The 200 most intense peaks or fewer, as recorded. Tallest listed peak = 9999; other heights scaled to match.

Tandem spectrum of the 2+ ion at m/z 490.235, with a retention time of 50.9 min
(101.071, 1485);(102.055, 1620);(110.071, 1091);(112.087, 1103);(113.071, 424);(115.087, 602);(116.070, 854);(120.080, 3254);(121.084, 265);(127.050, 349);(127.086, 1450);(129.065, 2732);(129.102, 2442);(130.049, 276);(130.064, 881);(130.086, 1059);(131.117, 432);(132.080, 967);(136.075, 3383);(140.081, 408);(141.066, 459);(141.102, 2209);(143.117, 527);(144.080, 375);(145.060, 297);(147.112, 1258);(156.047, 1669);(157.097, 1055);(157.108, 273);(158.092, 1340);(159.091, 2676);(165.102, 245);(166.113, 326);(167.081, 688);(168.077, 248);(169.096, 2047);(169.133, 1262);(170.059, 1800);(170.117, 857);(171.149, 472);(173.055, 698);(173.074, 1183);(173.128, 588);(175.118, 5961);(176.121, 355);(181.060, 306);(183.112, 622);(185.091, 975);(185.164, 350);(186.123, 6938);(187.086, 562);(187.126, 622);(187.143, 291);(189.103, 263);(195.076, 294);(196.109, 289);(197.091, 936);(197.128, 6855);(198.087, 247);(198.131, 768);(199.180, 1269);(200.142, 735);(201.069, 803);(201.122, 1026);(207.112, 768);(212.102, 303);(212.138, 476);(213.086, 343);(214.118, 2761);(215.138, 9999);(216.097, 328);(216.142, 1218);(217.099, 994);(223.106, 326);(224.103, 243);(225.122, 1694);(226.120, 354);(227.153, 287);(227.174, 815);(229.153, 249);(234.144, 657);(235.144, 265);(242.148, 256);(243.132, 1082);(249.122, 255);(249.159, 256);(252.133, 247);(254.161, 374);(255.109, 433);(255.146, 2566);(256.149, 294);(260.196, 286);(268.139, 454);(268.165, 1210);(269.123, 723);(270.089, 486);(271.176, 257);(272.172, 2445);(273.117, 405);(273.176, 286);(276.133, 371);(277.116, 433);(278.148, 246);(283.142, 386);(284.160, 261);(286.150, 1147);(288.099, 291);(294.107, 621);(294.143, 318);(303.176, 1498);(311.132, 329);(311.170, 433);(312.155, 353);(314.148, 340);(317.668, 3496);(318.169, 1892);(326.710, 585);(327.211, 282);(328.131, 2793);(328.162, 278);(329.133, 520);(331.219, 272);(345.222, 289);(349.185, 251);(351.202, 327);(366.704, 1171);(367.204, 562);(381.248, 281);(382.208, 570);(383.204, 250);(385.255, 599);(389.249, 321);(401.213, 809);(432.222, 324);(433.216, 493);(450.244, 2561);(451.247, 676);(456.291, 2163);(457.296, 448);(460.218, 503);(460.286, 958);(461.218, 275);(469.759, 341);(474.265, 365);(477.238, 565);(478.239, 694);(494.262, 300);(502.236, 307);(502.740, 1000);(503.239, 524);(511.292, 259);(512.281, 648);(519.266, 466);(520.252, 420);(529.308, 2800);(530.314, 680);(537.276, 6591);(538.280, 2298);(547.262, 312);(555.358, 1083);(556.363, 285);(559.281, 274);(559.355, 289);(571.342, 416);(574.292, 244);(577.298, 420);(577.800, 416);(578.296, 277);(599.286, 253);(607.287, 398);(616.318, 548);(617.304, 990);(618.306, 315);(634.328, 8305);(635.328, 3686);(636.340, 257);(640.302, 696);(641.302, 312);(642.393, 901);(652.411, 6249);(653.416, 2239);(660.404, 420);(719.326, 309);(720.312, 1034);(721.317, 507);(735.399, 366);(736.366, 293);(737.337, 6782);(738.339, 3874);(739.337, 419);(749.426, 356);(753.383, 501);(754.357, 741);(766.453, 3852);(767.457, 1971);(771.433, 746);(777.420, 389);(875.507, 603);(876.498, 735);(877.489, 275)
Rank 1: EICPSFQR - confident, 99%
Modifications: none
Chemical formula: C42H66N12O13S
Calculated mass: 978.4593 Da
Matched intensity: 39%
Backbone bonds with an ion: 6 of 7
Protein: Uteroglobin (SCGB1A1, P11684)
Location: 22-29
Organism: Homo sapiens
Cleavage: one end was not made by the enzyme
Order not shown by the fragments: E1-I2
Labelled peaks: y1 (175.12) | y2 (303.18) | y3 (450.24) | y4 (537.28) | y5 (634.33) | y5 2+ (317.67) | y6 (737.34) | b2 (243.13) | y1-H2O (157.11) | y1-NH3 (158.09) | y2-NH3 (286.15) | y3-NH3 (433.22) | y4-H2O (519.27) | y4-NH3 (520.25) | y5-H2O (616.32) | y5-NH3 (617.30) | y6-H2O (719.33) | y6-NH3 (720.31) | b2-H2O (225.12) | b3-H2O (328.13) | a1 (102.06) | a2 (215.14) | int CPS-H2O (270.09) | int CPS (288.10) | int PSFQ (460.22) | imm(Q) (101.07) | imm(R-NH3) (112.09) | imm(F) (120.08) | imm(F) M+1 (121.08) | y1 M+1 (176.12) | a2 M+1 (216.14) | y5 2+ M+1 (318.17) | b3-H2O M+1 (329.13) | y3 M+1 (451.25) | int PSFQ M+1 (461.22) | y4 M+1 (538.28) | y5-NH3 M+1 (618.31) | y5 M+1 (635.33) | y6-NH3 M+1 (721.32) | y6 M+1 (738.34) | y6 M+2 (739.34)

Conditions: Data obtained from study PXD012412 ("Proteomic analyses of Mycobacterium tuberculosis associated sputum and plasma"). Species in the dataset: Mycobacterium tuberculosis and Homo sapiens. Recorded for this sample: extract: FASP tryptic digest. Proteolysis was carried out with trypsin. Fragmentation: HCD; instrument: Q Exactive.